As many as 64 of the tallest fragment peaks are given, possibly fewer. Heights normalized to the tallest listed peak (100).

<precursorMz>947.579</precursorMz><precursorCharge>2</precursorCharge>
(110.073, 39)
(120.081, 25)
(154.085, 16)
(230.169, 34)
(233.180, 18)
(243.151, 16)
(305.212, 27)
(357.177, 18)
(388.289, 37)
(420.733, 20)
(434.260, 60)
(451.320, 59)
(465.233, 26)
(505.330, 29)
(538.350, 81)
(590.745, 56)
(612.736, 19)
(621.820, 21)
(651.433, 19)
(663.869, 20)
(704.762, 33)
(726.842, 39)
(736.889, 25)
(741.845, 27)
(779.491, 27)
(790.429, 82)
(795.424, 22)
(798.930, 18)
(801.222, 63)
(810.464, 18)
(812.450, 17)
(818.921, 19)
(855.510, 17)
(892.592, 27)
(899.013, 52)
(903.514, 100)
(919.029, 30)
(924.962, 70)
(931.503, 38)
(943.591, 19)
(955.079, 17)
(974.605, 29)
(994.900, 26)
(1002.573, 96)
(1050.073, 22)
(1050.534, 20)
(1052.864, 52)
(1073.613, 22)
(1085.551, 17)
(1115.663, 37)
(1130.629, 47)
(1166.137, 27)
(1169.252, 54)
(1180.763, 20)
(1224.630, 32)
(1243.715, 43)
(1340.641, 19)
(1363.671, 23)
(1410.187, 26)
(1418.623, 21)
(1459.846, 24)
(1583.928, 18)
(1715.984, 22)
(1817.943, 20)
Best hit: [+304.2071]-EIGADLVLQISK[+304.2071] (99%)
Modified residues: a TMTpro tag on the N-terminus and a TMTpro tag on K12 | Chemical formula: C73[13C]14H150N16[15N]4O25 | Theoretical neutral mass: 1893.1432 Da | Share of listed intensity explained: 33% | Species: Homo sapiens
Interpreted peaks: {"y1": 451.320, "y2": 538.350, "y3": 651.433, "y4": 779.491, "y5": 892.592, "b1": 434.260, "b5": 790.429, "b6": 903.514, "b7": 1002.573, "b8": 1115.663, "b9": 1243.715, "y6-NH3": 974.605, "int(IGAD)": 357.177, "cleaved tag": 305.212}

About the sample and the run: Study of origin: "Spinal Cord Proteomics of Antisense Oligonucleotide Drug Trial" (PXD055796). This sample is of Homo sapiens origin. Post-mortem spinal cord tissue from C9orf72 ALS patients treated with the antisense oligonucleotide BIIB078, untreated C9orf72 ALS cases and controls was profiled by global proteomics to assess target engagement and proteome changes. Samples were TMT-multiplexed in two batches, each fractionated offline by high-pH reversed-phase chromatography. Experimental condition: run type: fraction series; material: spinal cord tissue; extract: high-pH reversed-phase peptide fraction; fraction: 05. Enzymatic digestion was performed using trypsin. Spectra from Orbitrap Astral, fragmentation method HCD.